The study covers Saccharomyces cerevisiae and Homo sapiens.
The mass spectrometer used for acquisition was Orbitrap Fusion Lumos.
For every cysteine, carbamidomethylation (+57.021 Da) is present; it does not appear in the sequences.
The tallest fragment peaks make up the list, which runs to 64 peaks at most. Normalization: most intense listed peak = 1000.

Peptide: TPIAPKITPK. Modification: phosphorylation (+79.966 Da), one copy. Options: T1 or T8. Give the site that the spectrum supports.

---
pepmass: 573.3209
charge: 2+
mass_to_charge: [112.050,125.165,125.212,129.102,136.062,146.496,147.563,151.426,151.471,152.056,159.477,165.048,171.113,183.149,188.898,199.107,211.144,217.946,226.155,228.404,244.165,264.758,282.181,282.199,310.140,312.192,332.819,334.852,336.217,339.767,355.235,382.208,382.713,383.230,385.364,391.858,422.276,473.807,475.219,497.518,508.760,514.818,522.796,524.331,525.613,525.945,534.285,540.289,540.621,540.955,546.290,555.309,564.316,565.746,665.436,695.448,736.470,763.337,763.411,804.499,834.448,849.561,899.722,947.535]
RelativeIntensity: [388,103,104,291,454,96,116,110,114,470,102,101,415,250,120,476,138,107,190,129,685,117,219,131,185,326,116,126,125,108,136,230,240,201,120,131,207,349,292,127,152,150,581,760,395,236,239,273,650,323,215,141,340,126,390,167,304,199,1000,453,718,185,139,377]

The modification is assigned to T8: TPIAPKIT(+79.97)PK. With the modification on T8 there is a fit to y9++ at 522.796, y6 at 763.411 and y7 at 834.448; with it on T1 there is not.

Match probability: 99%
Peaks accounted for: [(129.10, "y1-H2O"), (171.11, "a2"), (183.15, "int(PI-CO)"), (199.11, "b2"), (211.14, "int(PI)"), (226.16, "y2-H2O"), (244.17, "y2"), (282.18, "int(PIA)"), (312.19, "b3"), (355.24, "a4"), (382.21, "y6++"), (383.23, "b4"), (473.81, "y9-H3PO4++"), (522.80, "y9++"), (524.33, "prec-H3PO4++"), (564.32, "prec-H2O++"), (665.44, "y6-H3PO4"), (736.47, "y7-H3PO4"), (763.41, "y6"), (804.50, "b8-H3PO4"), (834.45, "y7"), (849.56, "y8-H3PO4"), (947.54, "y8")]